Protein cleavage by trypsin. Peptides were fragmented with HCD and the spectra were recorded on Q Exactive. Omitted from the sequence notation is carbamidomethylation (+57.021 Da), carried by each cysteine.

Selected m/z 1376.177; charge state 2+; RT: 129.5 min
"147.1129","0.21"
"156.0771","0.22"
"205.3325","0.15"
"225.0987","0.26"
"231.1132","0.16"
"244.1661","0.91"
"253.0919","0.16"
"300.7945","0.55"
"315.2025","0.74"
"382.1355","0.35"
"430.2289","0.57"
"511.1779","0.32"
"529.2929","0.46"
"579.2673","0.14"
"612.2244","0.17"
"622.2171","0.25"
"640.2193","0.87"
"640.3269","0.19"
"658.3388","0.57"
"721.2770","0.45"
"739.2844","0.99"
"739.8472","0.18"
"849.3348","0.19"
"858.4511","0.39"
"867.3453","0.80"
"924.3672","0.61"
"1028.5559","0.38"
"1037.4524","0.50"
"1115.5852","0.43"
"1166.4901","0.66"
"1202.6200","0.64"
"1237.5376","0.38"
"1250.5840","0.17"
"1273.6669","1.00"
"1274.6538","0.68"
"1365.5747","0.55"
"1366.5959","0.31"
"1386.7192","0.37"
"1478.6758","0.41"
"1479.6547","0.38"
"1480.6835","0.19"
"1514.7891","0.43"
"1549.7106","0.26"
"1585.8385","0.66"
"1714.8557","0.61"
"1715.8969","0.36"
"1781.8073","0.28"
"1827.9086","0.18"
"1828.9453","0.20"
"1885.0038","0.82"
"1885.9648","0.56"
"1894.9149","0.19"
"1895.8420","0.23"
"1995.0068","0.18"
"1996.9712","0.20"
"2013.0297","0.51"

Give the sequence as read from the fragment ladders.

Precursor neutral mass is 2750.339 Da (m/z 1376.177, charge state 2+).

Start at 19.018 (water plus a proton) and follow the y series from the C-terminus:
y1 147.1129: +128.0951 = K
y2 244.1661: +97.0532 = P
y3 315.2025: +71.0364 = A
y4 430.2289: +115.0264 = D
y5 529.2929: +99.0640 = V
y6 658.3388: +129.0459 = E
y8 858.4511: +200.1123 = a gap consistent with L/I + S, or T + V
y10 1028.5559: +170.1048 = a gap consistent with A + V, or G + L/I
y11 1115.5852: +87.0293 = S
y12 1202.6200: +87.0348 = S
y13 1273.6669: +71.0469 = A
y? 1585.8385: +312.1716 = a gap of unknown composition
y? 1885.0038: +299.1653 = a gap consistent with L/I + W
Step from the last y ion to MH+: 866.34 = a gap of unknown composition

In the b series, reading runs from the N-terminus and begins at a proton (1.007):
b2 253.0919: +252.0846 = a gap consistent with D + H
b3 382.1355: +129.0436 = E
b4 511.1779: +129.0424 = E
b5 640.2193: +129.0414 = E
b6 739.2844: +99.0651 = V
b7 867.3453: +128.0609 = Q
b8 924.3672: +57.0219 = G
b9 1037.4524: +113.0852 = L/I
b10 1166.4901: +129.0377 = E
b11 1237.5376: +71.0475 = A
b13 1478.6758: +241.1382 = a gap consistent with L/I + Q
b14 1549.7106: +71.0348 = A

Combined: [gap 252.0846]EEEVQGLEA[gap 241.1382]ASS[gap 170.1048][gap 200.1123]EVDAPK. These steps give only the mass of each gap. L = Leu or Ile.

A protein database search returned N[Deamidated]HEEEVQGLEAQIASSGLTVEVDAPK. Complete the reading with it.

N[Deamidated]H weighs 252.086, for the gap of 252.0846.
QI weighs 241.143, for the gap of 241.1382.
GL weighs 170.106, for the gap of 170.1048.
TV weighs 200.116, for the gap of 200.1123.
The whole peptide comes to 2750.325 Da, against 2750.339 measured.

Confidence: 0.99
Peak identities:
1273.6669	y13
739.2844	b6
244.1661	y2
640.2193	b5
1885.0038	y19
867.3453	b7
315.2025	y3
1585.8385	y16
1166.4901	b10
1202.6200	y12
1714.8557	y17
924.3672	b8
430.2289	y4
658.3388	y6
1365.5747	b12
2013.0297	y20
1037.4524	b9
529.2929	y5
721.2770	b6-H2O
1514.7891	y15
1115.5852	y11
1478.6758	b13
858.4511	y8
1237.5376	b11
1028.5559	y10
382.1355	b3
511.1779	b4
1549.7106	b14
225.0987	a2
622.2171	b5-H2O
147.1129	y1
849.3348	b7-H2O
640.3269	y6-H2O
1995.0068	y20-H2O
739.8472	b13^2+
612.2244	a5
253.0919	b2